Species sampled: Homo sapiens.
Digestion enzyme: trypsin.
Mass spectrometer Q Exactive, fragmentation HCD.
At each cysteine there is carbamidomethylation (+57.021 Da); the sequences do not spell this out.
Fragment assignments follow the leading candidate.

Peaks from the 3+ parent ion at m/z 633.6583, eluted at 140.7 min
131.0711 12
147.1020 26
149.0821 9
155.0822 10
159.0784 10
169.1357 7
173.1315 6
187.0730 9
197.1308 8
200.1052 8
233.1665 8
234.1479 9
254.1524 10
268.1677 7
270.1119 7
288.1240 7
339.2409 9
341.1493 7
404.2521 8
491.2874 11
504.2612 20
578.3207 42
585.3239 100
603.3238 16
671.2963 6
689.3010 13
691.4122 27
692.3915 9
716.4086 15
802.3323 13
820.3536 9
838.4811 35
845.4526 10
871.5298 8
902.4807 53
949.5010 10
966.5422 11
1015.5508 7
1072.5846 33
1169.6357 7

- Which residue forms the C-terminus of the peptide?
  K, that is, lysine.

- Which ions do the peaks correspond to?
    159.0784 a2+
  187.0730 b2+
  234.1479 y2+
  270.1119 b3-H2O+
  288.1240 b3+
  341.1493 b4-H2O+
  404.2521 y4+
  491.2874 y5+
  578.3207 y6+
  671.2963 b7-H2O+
  689.3010 b7+
  691.4122 y7+
  802.3323 b8-H2O+
  820.3536 b8+
  838.4811 y8+
  949.5010 y9-NH3+
  966.5422 y9+

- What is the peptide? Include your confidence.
  1. DATAQMAMLQFISSGLSK [99%]

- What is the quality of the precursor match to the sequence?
  Using the theoretical m/z of 633.6499, one obtains an error of +13.3 ppm.